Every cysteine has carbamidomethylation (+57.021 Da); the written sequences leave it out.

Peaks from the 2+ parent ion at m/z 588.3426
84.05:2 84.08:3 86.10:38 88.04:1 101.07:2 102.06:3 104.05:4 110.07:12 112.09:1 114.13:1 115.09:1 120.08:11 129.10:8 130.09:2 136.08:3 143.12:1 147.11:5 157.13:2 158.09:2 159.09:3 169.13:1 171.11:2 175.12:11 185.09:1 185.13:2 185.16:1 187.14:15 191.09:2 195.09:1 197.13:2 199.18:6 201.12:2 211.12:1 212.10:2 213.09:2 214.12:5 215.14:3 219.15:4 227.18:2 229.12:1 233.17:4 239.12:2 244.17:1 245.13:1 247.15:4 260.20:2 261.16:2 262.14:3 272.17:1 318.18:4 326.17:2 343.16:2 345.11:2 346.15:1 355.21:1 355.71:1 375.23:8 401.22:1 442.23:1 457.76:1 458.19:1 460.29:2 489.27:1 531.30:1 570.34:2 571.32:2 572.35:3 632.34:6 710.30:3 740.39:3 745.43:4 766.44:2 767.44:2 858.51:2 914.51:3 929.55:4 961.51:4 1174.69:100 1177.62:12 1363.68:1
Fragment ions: 86.10 (imm L/I), 88.04 (imm D), 112.09 (imm R-17), 120.08 (imm F), 158.09 (y1-17), 175.12 (y1), 219.15 (a2), 247.15 (b2), 318.18 (b3), 460.29 (y4), 632.34 (y6), 745.43 (y7), 858.51 (y8), 929.55 (y9)
Leading candidate: VFALLGDATLR
Certainty: very strong, 99%
Calculated monoisotopic mass: 1174.6710 Da
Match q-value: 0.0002
Source protein: ABC transporter ATP-binding protein (SRIMR7_24375, A0ABY3Z4V0)
Neutral mass: 1174.671 Da

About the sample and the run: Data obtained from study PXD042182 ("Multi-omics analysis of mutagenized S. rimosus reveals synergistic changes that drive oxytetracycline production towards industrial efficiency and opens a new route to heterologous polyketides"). The sample is from Streptomyces rimosus subsp. rimosus. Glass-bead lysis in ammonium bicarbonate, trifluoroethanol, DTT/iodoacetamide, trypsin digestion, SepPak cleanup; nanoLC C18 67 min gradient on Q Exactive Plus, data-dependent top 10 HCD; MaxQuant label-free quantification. Sample conditions: material: cells. Peptides were produced with trypsin as the protease. These are deconvoluted peaks, so an ion of higher charge, the precursor included, can appear at its 1+ m/z.